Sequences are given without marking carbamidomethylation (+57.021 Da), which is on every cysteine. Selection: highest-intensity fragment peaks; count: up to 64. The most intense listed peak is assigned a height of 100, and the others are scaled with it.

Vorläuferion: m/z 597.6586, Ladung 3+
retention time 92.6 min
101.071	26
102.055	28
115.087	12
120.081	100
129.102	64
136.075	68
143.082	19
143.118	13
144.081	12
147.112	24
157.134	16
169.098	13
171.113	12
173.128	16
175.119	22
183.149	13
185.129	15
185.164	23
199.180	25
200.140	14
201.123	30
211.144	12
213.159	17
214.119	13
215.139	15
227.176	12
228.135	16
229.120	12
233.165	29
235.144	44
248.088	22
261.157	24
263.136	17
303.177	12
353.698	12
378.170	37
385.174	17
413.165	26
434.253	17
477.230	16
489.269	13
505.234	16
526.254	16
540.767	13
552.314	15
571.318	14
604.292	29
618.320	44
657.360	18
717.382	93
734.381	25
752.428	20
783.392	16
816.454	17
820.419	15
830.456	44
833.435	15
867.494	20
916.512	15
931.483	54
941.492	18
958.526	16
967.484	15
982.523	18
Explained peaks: y1 = 147.11; y3 = 261.16; y5 = 489.27; y6 = 604.29; y7 = 717.38; y8 = 830.46; y9 = 958.53; b5 = 571.32; b6 = 734.38; b7 = 833.44; y1-H2O = 129.10; y9-NH3 = 941.49; int LGG = 228.14; imm Q = 101.07; imm Y = 136.08
Candidate sequences:
#1 SNKQIYVQLIDDLGGK | high
Elemental formula: C79H131N21O26
Calculated monoisotopic mass: 1789.9574 Da
Share of listed intensity explained: 32%
Bond coverage: 9 of 15
Organism: Bacteroides intestinalis
Precursor neutral mass: 1789.954 Da
Residues whose order the peaks leave open: S1-I5, D12-L13

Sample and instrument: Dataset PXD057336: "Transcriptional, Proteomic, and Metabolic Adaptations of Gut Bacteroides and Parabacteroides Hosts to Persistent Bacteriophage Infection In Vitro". Digestion enzyme: trypsin. Recorded with HCD fragmentation (instrument: Orbitrap Exploris 480).